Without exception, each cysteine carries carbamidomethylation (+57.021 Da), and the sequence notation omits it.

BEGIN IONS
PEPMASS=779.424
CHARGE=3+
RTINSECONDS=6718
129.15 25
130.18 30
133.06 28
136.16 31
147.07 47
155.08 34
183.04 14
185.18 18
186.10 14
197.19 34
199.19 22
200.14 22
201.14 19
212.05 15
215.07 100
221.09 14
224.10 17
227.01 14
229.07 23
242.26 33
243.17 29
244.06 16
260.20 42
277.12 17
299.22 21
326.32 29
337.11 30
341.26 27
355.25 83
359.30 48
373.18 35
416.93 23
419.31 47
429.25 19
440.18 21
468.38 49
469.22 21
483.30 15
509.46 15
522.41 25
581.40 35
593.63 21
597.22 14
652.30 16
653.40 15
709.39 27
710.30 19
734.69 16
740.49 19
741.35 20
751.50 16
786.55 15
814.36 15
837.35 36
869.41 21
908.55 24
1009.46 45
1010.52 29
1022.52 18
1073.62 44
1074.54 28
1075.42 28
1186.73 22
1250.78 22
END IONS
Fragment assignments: 215.07 is a(2), 359.30 is y(3), 147.07 is y(1), 1073.62 is y(9), 260.20 is y(2), 242.26 is y(2)-H2O, 136.16 is Y immonium, 1074.54 is y(9) M+1, 341.26 is y(3)-H2O, 129.15 is y(1)-H2O, 522.41 is y(4), 1186.73 is y(10), 869.41 is y(7), 740.49 is y(6), 1022.52 is b(11), 734.69 is b(16)++, 814.36 is y(16)++, 597.22 is b(6)
ID: ELPGSIIIAGAGAIGM(+15.99)EFAYVLK [confident]
Formula: C108H174N24O31S
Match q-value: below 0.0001
Protein match: Dihydrolipoyl dehydrogenase (lpd, I7FX95)
Location: 169-191
Precursor neutral mass: 2335.250 Da
Residues whose order the peaks leave open: E1-I6, I8-A11, G12-A13, G15-M16, F18-A19

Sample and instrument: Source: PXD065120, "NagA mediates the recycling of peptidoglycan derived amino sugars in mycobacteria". Organism(s): Mycolicibacterium smegmatis. Experimental condition: material: whole cells; medium: Middlebrook 7H9; time: mid-exponential phase (OD600 0.8); genotype: wild type. Enzyme: trypsin. Tandem mass spectra were obtained on Orbitrap Fusion. The fragment scans are low resolution (about ±0.5 m/z).